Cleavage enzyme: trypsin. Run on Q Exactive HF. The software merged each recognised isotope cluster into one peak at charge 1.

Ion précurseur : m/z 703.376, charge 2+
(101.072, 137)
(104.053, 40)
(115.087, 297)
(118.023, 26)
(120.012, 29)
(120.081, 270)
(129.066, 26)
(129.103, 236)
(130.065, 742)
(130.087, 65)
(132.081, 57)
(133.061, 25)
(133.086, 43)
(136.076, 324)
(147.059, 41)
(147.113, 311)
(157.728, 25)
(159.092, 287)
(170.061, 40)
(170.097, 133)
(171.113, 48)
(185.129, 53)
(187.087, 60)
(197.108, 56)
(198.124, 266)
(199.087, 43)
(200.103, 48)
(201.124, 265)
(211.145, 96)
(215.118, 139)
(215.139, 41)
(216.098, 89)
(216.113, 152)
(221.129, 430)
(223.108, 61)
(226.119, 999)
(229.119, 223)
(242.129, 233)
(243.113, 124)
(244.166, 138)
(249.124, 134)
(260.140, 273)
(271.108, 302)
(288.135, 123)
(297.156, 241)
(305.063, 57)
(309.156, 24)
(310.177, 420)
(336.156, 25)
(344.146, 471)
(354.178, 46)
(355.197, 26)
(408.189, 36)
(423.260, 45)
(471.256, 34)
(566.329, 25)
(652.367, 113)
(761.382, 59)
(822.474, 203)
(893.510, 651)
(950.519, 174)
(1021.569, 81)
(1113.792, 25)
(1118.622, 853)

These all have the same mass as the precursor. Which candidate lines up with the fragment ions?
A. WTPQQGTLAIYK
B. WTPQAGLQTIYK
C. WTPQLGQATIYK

Candidate B. b and y ions matched: 7 for A, 9 for B and 7 for C.

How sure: 0.99
Annotated peaks: y1 +K at 147.113; y2 +Y at 310.177; y3 +I at 423.260; y5 +QT at 652.367; y7 +GL at 822.474; y8 +A at 893.510; y9 +Q at 1021.569; y10 +P at 1118.622; b2 +WT at 288.135; y1-H2O at 129.103; y1-NH3 at 130.087; a2 at 260.140; internal PQA at 297.156; internal PQAG at 354.178; Imm-Q at 101.072; Imm-Y at 136.076; Imm-W at 159.092